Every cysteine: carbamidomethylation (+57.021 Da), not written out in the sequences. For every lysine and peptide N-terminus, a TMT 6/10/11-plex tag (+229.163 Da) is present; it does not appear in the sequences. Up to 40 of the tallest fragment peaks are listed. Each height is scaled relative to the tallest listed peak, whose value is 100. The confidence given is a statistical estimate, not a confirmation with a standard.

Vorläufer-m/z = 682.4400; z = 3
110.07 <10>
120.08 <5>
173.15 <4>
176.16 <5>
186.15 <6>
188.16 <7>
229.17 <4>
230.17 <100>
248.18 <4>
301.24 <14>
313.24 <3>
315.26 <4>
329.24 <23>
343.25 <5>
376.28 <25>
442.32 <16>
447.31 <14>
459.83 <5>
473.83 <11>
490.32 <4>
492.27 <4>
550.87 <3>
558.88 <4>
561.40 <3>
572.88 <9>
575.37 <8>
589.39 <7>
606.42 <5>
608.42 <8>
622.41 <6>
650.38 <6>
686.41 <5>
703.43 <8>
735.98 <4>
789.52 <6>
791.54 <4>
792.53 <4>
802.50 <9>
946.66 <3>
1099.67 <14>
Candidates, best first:
1) VIFKPTVVQQAK (90%)
Modifications: only the fixed ones
Monoisotopic mass: 2044.3017 Da
Precursor error: -1.7 ppm
Explained intensity: 73%
Bond coverage: 10 of 11
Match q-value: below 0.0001
Observed mass: 2044.298 Da
Order taken from the database: P5-T6
Ion assignments: immonium F = 120.08, whole tag = 230.17, a1 = 301.24, b1 = 329.24, y1 = 376.28, b2 = 442.32, y2 = 447.31, b4 2+ = 473.83, a3 = 561.40, b6 2+ = 572.88, y3 = 575.37, b3 = 589.39, b7 2+ = 622.41, y4-NH3 = 686.41, y4 = 703.43, b9 2+ = 735.98, y5 = 802.50, b4 = 946.66, y8 = 1099.67

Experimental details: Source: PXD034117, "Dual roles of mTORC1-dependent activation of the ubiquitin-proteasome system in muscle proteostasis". Organism: Mus musculus. Sample details: material: skeletal muscle. Digestion of the proteins employed trypsin. The data come from Q Exactive HF.